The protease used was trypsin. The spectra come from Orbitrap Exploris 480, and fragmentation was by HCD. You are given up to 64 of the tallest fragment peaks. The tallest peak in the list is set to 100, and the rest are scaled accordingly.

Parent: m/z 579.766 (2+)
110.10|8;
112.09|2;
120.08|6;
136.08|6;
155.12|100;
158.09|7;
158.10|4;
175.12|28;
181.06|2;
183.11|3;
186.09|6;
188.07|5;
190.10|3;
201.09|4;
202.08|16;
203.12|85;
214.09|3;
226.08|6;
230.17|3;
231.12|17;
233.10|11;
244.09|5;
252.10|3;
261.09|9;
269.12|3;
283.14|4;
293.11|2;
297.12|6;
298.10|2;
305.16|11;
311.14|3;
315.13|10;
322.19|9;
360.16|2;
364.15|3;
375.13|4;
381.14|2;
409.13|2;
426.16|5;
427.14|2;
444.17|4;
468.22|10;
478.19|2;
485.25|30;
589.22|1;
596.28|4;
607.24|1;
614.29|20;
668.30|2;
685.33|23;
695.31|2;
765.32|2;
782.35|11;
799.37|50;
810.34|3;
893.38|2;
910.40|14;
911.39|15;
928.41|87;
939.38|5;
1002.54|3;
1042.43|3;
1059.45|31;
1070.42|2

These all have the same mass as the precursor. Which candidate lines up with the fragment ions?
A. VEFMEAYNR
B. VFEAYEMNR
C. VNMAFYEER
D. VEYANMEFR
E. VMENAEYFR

E fits best. Matches among the b and y ions: 2 for A, 2 for B, 2 for C, 3 for D and 10 for E.

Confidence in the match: near certain, 99%
Fragment assignments:
y1 175.12
y2 322.19
y3 485.25
y4 614.29
y5 685.33
y6 799.37
y7 928.41
y8 1059.45
b2 231.12
b3 360.16
y1-NH3 158.09
y2-NH3 305.16
y3-NH3 468.22
y4-H2O 596.28
y5-NH3 668.30
y6-NH3 782.35
y7-H2O 910.40
y7-NH3 911.39
y8-NH3 1042.43
a2 203.12
internal NA 186.09
internal AE 201.09
internal EN-H2O 226.08
internal ME-CO 233.10
internal EN 244.09
internal ME 261.09
internal YF-CO 283.14
internal EY 293.11
internal ENA-H2O 297.12
internal YF 311.14
internal ENA 315.13
internal AEY 364.15
internal MEN 375.13
internal ENAE 444.17
internal NAEY 478.19
Imm-R-NH3 112.09
Imm-F 120.08
Imm-Y 136.08